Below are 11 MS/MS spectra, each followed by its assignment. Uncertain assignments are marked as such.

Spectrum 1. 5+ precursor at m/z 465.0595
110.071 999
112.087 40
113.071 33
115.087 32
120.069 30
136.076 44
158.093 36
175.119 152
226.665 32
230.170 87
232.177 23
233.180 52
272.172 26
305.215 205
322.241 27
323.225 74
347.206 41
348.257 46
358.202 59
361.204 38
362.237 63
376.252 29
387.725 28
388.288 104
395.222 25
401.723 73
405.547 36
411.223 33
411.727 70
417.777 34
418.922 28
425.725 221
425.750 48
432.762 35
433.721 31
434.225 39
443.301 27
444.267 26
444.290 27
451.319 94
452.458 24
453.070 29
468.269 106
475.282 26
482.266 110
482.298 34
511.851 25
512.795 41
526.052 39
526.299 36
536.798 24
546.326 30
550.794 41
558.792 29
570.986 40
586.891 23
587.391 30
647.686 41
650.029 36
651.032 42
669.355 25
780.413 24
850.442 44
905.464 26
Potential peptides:
* (tmtpro)-RM(ox)EELHNQEVQK(tmtpro)R: about even
* (tmtpro)-RMEELH(ox)NQEVQK(tmtpro)R: about even
The peaks do not settle the modification site.
Marked peaks (first sequence):
110.071 999 immonium H
112.087 40 immonium R-NH3
113.071 33 unknown
115.087 32 unknown
120.069 30 unknown
136.076 44 unknown
158.093 36 y_1-NH3
175.119 152 y_1
226.665 32 unknown
230.170 87 unknown
232.177 23 unknown
233.180 52 unknown
272.172 26 unknown
305.215 205 intact tag
322.241 27 unknown
323.225 74 unknown
347.206 41 unknown
348.257 46 unknown
358.202 59 unknown
361.204 38 unknown
362.237 63 unknown
376.252 29 unknown
387.725 28 unknown
388.288 104 unknown
395.222 25 unknown
401.723 73 unknown
405.547 36 unknown
411.223 33 unknown
411.727 70 unknown
417.777 34 y_4^2+
418.922 28 unknown
425.725 221 unknown
425.750 48 unknown
432.762 35 unknown
433.721 31 b_4^2+
434.225 39 unknown
443.301 27 unknown
444.267 26 unknown
444.290 27 unknown
451.319 94 unknown
452.458 24 unknown
453.070 29 unknown
468.269 106 unknown
475.282 26 unknown
482.266 110 unknown
482.298 34 y_5^2+
511.851 25 unknown
512.795 41 unknown
526.052 39 unknown
526.299 36 unknown
536.798 24 unknown
546.326 30 y_6^2+
550.794 41 unknown
558.792 29 b_6^2+
570.986 40 unknown
586.891 23 unknown
587.391 30 unknown
647.686 41 unknown
650.029 36 unknown
651.032 42 unknown
669.355 25 unknown
780.413 24 unknown
850.442 44 unknown
905.464 26 unknown

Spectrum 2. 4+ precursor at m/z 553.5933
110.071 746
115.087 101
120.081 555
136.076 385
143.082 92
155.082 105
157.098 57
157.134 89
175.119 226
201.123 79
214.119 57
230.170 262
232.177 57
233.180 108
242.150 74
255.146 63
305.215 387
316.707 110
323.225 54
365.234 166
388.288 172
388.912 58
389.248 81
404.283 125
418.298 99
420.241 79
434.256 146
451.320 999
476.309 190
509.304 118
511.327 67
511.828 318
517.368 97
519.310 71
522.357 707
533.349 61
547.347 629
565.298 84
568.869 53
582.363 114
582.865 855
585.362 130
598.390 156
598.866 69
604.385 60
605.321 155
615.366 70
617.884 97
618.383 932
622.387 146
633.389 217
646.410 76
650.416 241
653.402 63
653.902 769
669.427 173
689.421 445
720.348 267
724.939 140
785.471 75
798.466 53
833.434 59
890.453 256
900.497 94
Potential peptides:
* (tmtpro)-VDK(tmtpro)AAAAAAALQAK(tmtpro): almost certain
Marked peaks:
110.071 746 unknown
115.087 101 int. AA-CO
120.081 555 unknown
136.076 385 unknown
143.082 92 int. AA
155.082 105 unknown
157.098 57 unknown
157.134 89 unknown
175.119 226 unknown
201.123 79 unknown
214.119 57 int. AAA
230.170 262 unknown
232.177 57 unknown
233.180 108 unknown
242.150 74 int. LQ
255.146 63 unknown
305.215 387 intact tag
316.707 110 unknown
323.225 54 unknown
365.234 166 unknown
388.288 172 unknown
388.912 58 unknown
389.248 81 unknown
404.283 125 b_1
418.298 99 unknown
420.241 79 unknown
434.256 146 unknown
451.320 999 y_1
476.309 190 b_3^2+
509.304 118 unknown
511.327 67 unknown
511.828 318 b_4^2+
517.368 97 unknown
519.310 71 b_2
522.357 707 y_2
533.349 61 unknown
547.347 629 b_5^2+
565.298 84 unknown
568.869 53 unknown
582.363 114 unknown
582.865 855 b_6^2+
585.362 130 unknown
598.390 156 unknown
598.866 69 unknown
604.385 60 unknown
605.321 155 unknown
615.366 70 unknown
617.884 97 unknown
618.383 932 b_7^2+
622.387 146 unknown
633.389 217 y_3-NH3
646.410 76 unknown
650.416 241 y_3
653.402 63 unknown
653.902 769 b_8^2+
669.427 173 unknown
689.421 445 b_9^2+
720.348 267 unknown
724.939 140 b_10^2+
785.471 75 unknown
798.466 53 unknown
833.434 59 unknown
890.453 256 unknown
900.497 94 unknown

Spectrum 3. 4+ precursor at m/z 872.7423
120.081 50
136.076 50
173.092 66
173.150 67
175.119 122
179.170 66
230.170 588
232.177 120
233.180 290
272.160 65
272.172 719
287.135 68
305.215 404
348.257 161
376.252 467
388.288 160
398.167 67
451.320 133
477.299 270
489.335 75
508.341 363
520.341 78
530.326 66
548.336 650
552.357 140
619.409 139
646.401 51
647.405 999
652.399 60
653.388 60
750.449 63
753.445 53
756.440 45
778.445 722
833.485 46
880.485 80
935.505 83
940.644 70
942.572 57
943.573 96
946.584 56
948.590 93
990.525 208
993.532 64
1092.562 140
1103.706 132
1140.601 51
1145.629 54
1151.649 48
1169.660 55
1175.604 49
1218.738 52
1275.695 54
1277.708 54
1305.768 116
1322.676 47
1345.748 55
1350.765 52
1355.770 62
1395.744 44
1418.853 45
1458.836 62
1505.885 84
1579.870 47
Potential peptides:
* (tmtpro)-ATAVMPDGQFK(tmtpro)DISLSDYK(tmtpro)GK(tmtpro): almost certain
Marked peaks:
120.081 50 immonium F
136.076 50 immonium Y
173.092 66 int. TA
173.150 67 unknown
175.119 122 unknown
179.170 66 unknown
230.170 588 unknown
232.177 120 unknown
233.180 290 unknown
272.160 65 int. TAV
272.172 719 unknown
287.135 68 unknown
305.215 404 intact tag
348.257 161 a_1
376.252 467 b_1
388.288 160 unknown
398.167 67 int. PDGQ
451.320 133 y_1
477.299 270 b_2
489.335 75 unknown
508.341 363 y_2
520.341 78 a_3
530.326 66 b_3-H2O
548.336 650 b_3
552.357 140 y_4^2+
619.409 139 a_4
646.401 51 unknown
647.405 999 b_4
652.399 60 unknown
653.388 60 y_6^2+
750.449 63 a_5
753.445 53 y_8^2+
756.440 45 unknown
778.445 722 b_5
833.485 46 y_14^3+
880.485 80 unknown
935.505 83 b_12^2+
940.644 70 y_3
942.572 57 unknown
943.573 96 unknown
946.584 56 unknown
948.590 93 unknown
990.525 208 b_7
993.532 64 unknown
1092.562 140 unknown
1103.706 132 y_4
1140.601 51 unknown
1145.629 54 unknown
1151.649 48 unknown
1169.660 55 unknown
1175.604 49 b_9
1218.738 52 y_5
1275.695 54 unknown
1277.708 54 unknown
1305.768 116 y_6
1322.676 47 b_10
1345.748 55 unknown
1350.765 52 unknown
1355.770 62 y_16^2+
1395.744 44 unknown
1418.853 45 y_7
1458.836 62 unknown
1505.885 84 y_8
1579.870 47 unknown

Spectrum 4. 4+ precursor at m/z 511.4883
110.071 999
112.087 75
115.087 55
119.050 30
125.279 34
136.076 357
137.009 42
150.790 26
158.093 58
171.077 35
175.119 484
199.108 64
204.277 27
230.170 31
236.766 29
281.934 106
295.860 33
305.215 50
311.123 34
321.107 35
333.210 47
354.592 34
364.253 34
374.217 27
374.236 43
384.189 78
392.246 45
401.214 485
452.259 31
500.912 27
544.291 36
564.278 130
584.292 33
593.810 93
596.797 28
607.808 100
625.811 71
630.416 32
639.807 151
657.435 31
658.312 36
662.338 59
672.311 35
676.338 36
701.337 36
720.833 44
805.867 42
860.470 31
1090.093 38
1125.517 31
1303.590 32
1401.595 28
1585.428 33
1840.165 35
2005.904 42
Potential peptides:
* (tmtpro)-SM(ox)M(ox)GEREGQHYPER: highly likely
Marked peaks:
110.071 999 immonium H
112.087 75 immonium R-NH3
115.087 55 unknown
119.050 30 unknown
125.279 34 unknown
136.076 357 immonium Y
137.009 42 unknown
150.790 26 unknown
158.093 58 y_1-NH3
171.077 35 unknown
175.119 484 y_1
199.108 64 unknown
204.277 27 unknown
230.170 31 unknown
236.766 29 unknown
281.934 106 unknown
295.860 33 unknown
305.215 50 intact tag
311.123 34 unknown
321.107 35 unknown
333.210 47 unknown
354.592 34 unknown
364.253 34 a_1
374.217 27 unknown
374.236 43 unknown
384.189 78 y_3-NH3
392.246 45 b_1
401.214 485 y_3
452.259 31 unknown
500.912 27 unknown
544.291 36 unknown
564.278 130 y_4
584.292 33 unknown
593.810 93 unknown
596.797 28 unknown
607.808 100 unknown
625.811 71 unknown
630.416 32 unknown
639.807 151 unknown
657.435 31 unknown
658.312 36 unknown
662.338 59 unknown
672.311 35 unknown
676.338 36 unknown
701.337 36 y_5
720.833 44 unknown
805.867 42 unknown
860.470 31 unknown
1090.093 38 unknown
1125.517 31 unknown
1303.590 32 unknown
1401.595 28 unknown
1585.428 33 unknown
1840.165 35 unknown
2005.904 42 unknown

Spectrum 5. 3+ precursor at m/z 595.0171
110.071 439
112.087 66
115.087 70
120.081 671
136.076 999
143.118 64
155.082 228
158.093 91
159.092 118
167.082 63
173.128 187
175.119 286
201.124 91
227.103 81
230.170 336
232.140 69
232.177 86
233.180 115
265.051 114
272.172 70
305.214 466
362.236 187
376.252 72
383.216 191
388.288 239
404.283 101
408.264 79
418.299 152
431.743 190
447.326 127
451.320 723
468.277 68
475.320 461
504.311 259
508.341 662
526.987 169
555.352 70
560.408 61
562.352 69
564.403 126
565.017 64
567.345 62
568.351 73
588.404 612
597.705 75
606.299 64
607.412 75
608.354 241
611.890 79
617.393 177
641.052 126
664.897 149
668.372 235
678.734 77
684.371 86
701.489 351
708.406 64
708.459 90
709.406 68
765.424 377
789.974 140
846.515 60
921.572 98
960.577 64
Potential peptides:
* (tmtpro)-GILLYGPPGCGK(tmtpro): almost certain
Marked peaks:
110.071 439 unknown
112.087 66 unknown
115.087 70 unknown
120.081 671 unknown
136.076 999 immonium Y
143.118 64 unknown
155.082 228 int. GP
158.093 91 unknown
159.092 118 unknown
167.082 63 unknown
173.128 187 unknown
175.119 286 unknown
201.124 91 unknown
227.103 81 unknown
230.170 336 unknown
232.140 69 unknown
232.177 86 unknown
233.180 115 unknown
265.051 114 unknown
272.172 70 unknown
305.214 466 intact tag
362.236 187 b_1
376.252 72 unknown
383.216 191 y_5^2+
388.288 239 unknown
404.283 101 unknown
408.264 79 unknown
418.299 152 unknown
431.743 190 y_6^2+
447.326 127 a_2
451.320 723 y_1
468.277 68 unknown
475.320 461 b_2
504.311 259 unknown
508.341 662 y_2
526.987 169 unknown
555.352 70 unknown
560.408 61 a_3
562.352 69 unknown
564.403 126 unknown
565.017 64 unknown
567.345 62 unknown
568.351 73 unknown
588.404 612 b_3
597.705 75 unknown
606.299 64 unknown
607.412 75 unknown
608.354 241 unknown
611.890 79 unknown
617.393 177 unknown
641.052 126 unknown
664.897 149 unknown
668.372 235 y_4
678.734 77 unknown
684.371 86 unknown
701.489 351 b_4
708.406 64 unknown
708.459 90 unknown
709.406 68 unknown
765.424 377 y_5
789.974 140 unknown
846.515 60 unknown
921.572 98 b_6
960.577 64 unknown

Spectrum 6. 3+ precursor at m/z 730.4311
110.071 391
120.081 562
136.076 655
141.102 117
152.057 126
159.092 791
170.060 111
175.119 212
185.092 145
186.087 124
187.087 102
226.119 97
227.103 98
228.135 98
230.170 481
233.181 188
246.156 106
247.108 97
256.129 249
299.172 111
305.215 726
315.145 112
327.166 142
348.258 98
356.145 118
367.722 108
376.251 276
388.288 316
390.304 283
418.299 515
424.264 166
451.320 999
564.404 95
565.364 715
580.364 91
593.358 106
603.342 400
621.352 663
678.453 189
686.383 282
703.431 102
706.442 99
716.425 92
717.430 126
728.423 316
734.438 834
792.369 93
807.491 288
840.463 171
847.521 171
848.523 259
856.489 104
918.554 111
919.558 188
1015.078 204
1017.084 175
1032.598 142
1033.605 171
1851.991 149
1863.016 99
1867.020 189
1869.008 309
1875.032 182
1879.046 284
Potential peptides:
* (tmtpro)-IFLEFERVESAIK(tmtpro): almost certain
Marked peaks:
110.071 391 unknown
120.081 562 immonium F
136.076 655 unknown
141.102 117 unknown
152.057 126 unknown
159.092 791 unknown
170.060 111 unknown
175.119 212 unknown
185.092 145 unknown
186.087 124 unknown
187.087 102 unknown
226.119 97 unknown
227.103 98 unknown
228.135 98 unknown
230.170 481 unknown
233.181 188 unknown
246.156 106 unknown
247.108 97 unknown
256.129 249 unknown
299.172 111 unknown
305.215 726 intact tag
315.145 112 unknown
327.166 142 unknown
348.258 98 unknown
356.145 118 unknown
367.722 108 unknown
376.251 276 unknown
388.288 316 unknown
390.304 283 a_1
418.299 515 b_1
424.264 166 unknown
451.320 999 y_1
564.404 95 y_2
565.364 715 b_2
580.364 91 unknown
593.358 106 unknown
603.342 400 unknown
621.352 663 unknown
678.453 189 b_3
686.383 282 unknown
703.431 102 unknown
706.442 99 unknown
716.425 92 unknown
717.430 126 unknown
728.423 316 unknown
734.438 834 unknown
792.369 93 unknown
807.491 288 b_4
840.463 171 unknown
847.521 171 unknown
848.523 259 unknown
856.489 104 unknown
918.554 111 unknown
919.558 188 unknown
1015.078 204 unknown
1017.084 175 unknown
1032.598 142 unknown
1033.605 171 unknown
1851.991 149 unknown
1863.016 99 unknown
1867.020 189 unknown
1869.008 309 unknown
1875.032 182 unknown
1879.046 284 unknown

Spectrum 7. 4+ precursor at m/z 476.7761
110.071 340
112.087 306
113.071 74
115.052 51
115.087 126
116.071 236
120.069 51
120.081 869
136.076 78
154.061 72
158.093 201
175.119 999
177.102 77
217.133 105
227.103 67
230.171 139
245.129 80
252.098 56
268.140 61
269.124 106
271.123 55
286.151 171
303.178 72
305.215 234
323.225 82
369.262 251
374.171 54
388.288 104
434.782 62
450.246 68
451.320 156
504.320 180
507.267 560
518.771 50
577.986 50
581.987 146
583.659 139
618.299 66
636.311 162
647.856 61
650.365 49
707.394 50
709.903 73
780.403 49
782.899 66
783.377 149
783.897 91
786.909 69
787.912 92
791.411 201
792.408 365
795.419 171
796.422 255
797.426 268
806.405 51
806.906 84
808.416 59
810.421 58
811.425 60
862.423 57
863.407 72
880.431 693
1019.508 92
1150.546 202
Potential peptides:
* (tmtpro)-K(tmtpro)MRPFEGFQR: almost certain
Marked peaks:
110.071 340 unknown
112.087 306 immonium R-NH3
113.071 74 unknown
115.052 51 unknown
115.087 126 unknown
116.071 236 unknown
120.069 51 unknown
120.081 869 immonium F
136.076 78 unknown
154.061 72 unknown
158.093 201 y_1-NH3
175.119 999 y_1
177.102 77 unknown
217.133 105 int. PF-CO
227.103 67 unknown
230.171 139 unknown
245.129 80 int. PF
252.098 56 unknown
268.140 61 unknown
269.124 106 unknown
271.123 55 unknown
286.151 171 y_2-NH3
303.178 72 y_2
305.215 234 intact tag
323.225 82 unknown
369.262 251 b_1^2+
374.171 54 int. PFE
388.288 104 unknown
434.782 62 b_2^2+
450.246 68 y_3
451.320 156 unknown
504.320 180 b_3-NH3^2+
507.267 560 y_4
518.771 50 y_8^2+
577.986 50 unknown
581.987 146 unknown
583.659 139 unknown
618.299 66 y_5-H2O
636.311 162 y_5
647.856 61 unknown
650.365 49 unknown
707.394 50 unknown
709.903 73 unknown
780.403 49 unknown
782.899 66 unknown
783.377 149 y_6
783.897 91 unknown
786.909 69 unknown
787.912 92 unknown
791.411 201 unknown
792.408 365 unknown
795.419 171 unknown
796.422 255 unknown
797.426 268 unknown
806.405 51 unknown
806.906 84 unknown
808.416 59 unknown
810.421 58 unknown
811.425 60 unknown
862.423 57 y_7-H2O
863.407 72 y_7-NH3
880.431 693 y_7
1019.508 92 y_8-NH3
1150.546 202 y_9-NH3

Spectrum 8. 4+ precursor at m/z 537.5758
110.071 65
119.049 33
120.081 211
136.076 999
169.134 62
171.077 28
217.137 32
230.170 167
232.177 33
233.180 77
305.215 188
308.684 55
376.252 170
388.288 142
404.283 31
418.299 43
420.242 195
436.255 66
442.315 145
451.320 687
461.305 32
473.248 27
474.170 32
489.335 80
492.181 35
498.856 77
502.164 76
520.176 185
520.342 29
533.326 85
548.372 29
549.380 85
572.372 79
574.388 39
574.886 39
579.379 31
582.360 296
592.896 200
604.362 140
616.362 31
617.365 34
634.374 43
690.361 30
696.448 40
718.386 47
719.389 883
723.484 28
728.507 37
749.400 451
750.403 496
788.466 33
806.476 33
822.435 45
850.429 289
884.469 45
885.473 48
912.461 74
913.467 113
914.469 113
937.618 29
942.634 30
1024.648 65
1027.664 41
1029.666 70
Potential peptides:
* (tmtpro)-ALDDMISTLK(tmtpro)K(tmtpro): almost certain
Marked peaks:
110.071 65 unknown
119.049 33 unknown
120.081 211 unknown
136.076 999 unknown
169.134 62 unknown
171.077 28 unknown
217.137 32 unknown
230.170 167 unknown
232.177 33 unknown
233.180 77 unknown
305.215 188 intact tag
308.684 55 unknown
376.252 170 b_1
388.288 142 unknown
404.283 31 unknown
418.299 43 unknown
420.242 195 unknown
436.255 66 unknown
442.315 145 y_2^2+
451.320 687 y_1
461.305 32 unknown
473.248 27 unknown
474.170 32 unknown
489.335 80 b_2
492.181 35 unknown
498.856 77 y_3^2+
502.164 76 unknown
520.176 185 unknown
520.342 29 unknown
533.326 85 precursor-NH3^4+
548.372 29 unknown
549.380 85 y_4^2+
572.372 79 unknown
574.388 39 unknown
574.886 39 unknown
579.379 31 unknown
582.360 296 unknown
592.896 200 y_5^2+
604.362 140 b_3
616.362 31 unknown
617.365 34 unknown
634.374 43 unknown
690.361 30 unknown
696.448 40 unknown
718.386 47 unknown
719.389 883 b_4
723.484 28 unknown
728.507 37 unknown
749.400 451 unknown
750.403 496 unknown
788.466 33 unknown
806.476 33 unknown
822.435 45 a_5
850.429 289 b_5
884.469 45 unknown
885.473 48 unknown
912.461 74 unknown
913.467 113 unknown
914.469 113 unknown
937.618 29 unknown
942.634 30 unknown
1024.648 65 unknown
1027.664 41 unknown
1029.666 70 unknown

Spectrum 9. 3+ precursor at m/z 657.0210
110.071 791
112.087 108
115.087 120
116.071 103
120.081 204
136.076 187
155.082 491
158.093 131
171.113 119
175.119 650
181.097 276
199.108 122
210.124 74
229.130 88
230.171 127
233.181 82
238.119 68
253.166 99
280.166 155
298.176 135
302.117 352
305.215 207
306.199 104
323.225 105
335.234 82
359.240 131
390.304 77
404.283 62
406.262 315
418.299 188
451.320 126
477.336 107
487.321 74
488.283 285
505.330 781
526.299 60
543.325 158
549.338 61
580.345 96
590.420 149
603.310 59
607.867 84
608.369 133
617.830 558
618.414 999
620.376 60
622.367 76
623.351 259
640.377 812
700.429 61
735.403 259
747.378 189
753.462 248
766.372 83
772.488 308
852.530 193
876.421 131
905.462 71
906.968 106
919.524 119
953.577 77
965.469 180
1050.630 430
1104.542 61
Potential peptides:
* (tmtpro)-IMADIRAQYDELAR: almost certain
Marked peaks:
110.071 791 unknown
112.087 108 immonium R-NH3
115.087 120 unknown
116.071 103 unknown
120.081 204 unknown
136.076 187 immonium Y
155.082 491 unknown
158.093 131 y_1-NH3
171.113 119 unknown
175.119 650 y_1
181.097 276 unknown
199.108 122 unknown
210.124 74 unknown
229.130 88 y_2-NH3
230.171 127 unknown
233.181 82 unknown
238.119 68 unknown
253.166 99 unknown
280.166 155 unknown
298.176 135 unknown
302.117 352 unknown
305.215 207 intact tag
306.199 104 unknown
323.225 105 unknown
335.234 82 unknown
359.240 131 y_3
390.304 77 a_1
404.283 62 unknown
406.262 315 unknown
418.299 188 b_1
451.320 126 unknown
477.336 107 unknown
487.321 74 unknown
488.283 285 y_4
505.330 781 unknown
526.299 60 unknown
543.325 158 unknown
549.338 61 b_2
580.345 96 unknown
590.420 149 unknown
603.310 59 y_5
607.867 84 unknown
608.369 133 unknown
617.830 558 y_10^2+
618.414 999 unknown
620.376 60 b_3
622.367 76 unknown
623.351 259 unknown
640.377 812 unknown
700.429 61 unknown
735.403 259 b_4
747.378 189 unknown
753.462 248 unknown
766.372 83 y_6
772.488 308 unknown
852.530 193 unknown
876.421 131 y_7-H2O
905.462 71 unknown
906.968 106 unknown
919.524 119 unknown
953.577 77 unknown
965.469 180 y_8
1050.630 430 unknown
1104.542 61 y_9-NH3

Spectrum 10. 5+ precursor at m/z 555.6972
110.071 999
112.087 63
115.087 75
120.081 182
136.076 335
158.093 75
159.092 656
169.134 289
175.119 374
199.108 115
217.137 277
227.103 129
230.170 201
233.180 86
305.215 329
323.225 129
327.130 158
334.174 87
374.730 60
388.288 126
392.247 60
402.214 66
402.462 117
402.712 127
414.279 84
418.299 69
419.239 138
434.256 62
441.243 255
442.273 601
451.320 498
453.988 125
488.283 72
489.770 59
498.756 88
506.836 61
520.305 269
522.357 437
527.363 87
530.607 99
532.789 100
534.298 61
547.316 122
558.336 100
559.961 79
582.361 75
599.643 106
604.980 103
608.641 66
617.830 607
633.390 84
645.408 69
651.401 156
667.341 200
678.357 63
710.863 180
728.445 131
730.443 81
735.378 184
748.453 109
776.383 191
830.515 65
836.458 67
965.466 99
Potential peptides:
* (tmtpro)-RPYDLDRRDDAYWPEAK(tmtpro): highly likely
Marked peaks:
110.071 999 unknown
112.087 63 immonium R-NH3
115.087 75 unknown
120.081 182 unknown
136.076 335 immonium Y
158.093 75 unknown
159.092 656 immonium W
169.134 289 unknown
175.119 374 unknown
199.108 115 unknown
217.137 277 unknown
227.103 129 unknown
230.170 201 unknown
233.180 86 unknown
305.215 329 intact tag
323.225 129 unknown
327.130 158 unknown
334.174 87 unknown
374.730 60 y_4^2+
388.288 126 unknown
392.247 60 unknown
402.214 66 unknown
402.462 117 unknown
402.712 127 unknown
414.279 84 unknown
418.299 69 unknown
419.239 138 unknown
434.256 62 unknown
441.243 255 unknown
442.273 601 unknown
451.320 498 y_1
453.988 125 unknown
488.283 72 unknown
489.770 59 unknown
498.756 88 unknown
506.836 61 unknown
520.305 269 unknown
522.357 437 y_2
527.363 87 unknown
530.607 99 unknown
532.789 100 b_6^2+
534.298 61 unknown
547.316 122 unknown
558.336 100 unknown
559.961 79 b_11^3+
582.361 75 unknown
599.643 106 unknown
604.980 103 unknown
608.641 66 unknown
617.830 607 unknown
633.390 84 y_3-H2O
645.408 69 unknown
651.401 156 y_3
667.341 200 unknown
678.357 63 unknown
710.863 180 unknown
728.445 131 unknown
730.443 81 y_4-H2O
735.378 184 unknown
748.453 109 y_4
776.383 191 unknown
830.515 65 unknown
836.458 67 b_4
965.466 99 unknown

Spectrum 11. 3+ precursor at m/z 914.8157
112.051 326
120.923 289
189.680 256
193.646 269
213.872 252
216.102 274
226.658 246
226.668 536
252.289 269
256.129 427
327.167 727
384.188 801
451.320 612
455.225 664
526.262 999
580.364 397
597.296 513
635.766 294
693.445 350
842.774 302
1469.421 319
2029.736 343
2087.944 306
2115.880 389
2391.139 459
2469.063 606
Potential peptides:
* (ac)-AAAAGAAAAAAAEGEAPAEMGALLLEK(tmtpro): highly likely
Marked peaks:
112.051 326 unknown
120.923 289 unknown
189.680 256 unknown
193.646 269 unknown
213.872 252 unknown
216.102 274 unknown
226.658 246 unknown
226.668 536 unknown
252.289 269 unknown
256.129 427 b_3
327.167 727 b_4
384.188 801 b_5
451.320 612 y_1
455.225 664 b_6
526.262 999 b_7
580.364 397 y_2
597.296 513 b_8
635.766 294 unknown
693.445 350 y_3
842.774 302 unknown
1469.421 319 unknown
2029.736 343 unknown
2087.944 306 unknown
2115.880 389 unknown
2391.139 459 unknown
2469.063 606 unknown

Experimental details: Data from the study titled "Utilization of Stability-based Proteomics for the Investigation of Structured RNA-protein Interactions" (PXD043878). The biological source of the sample is Homo sapiens. The sample: strain: LNCaP; material: nuclear lysate. Digest: trypsin. Run on Orbitrap Exploris 480, fragmented with HCD.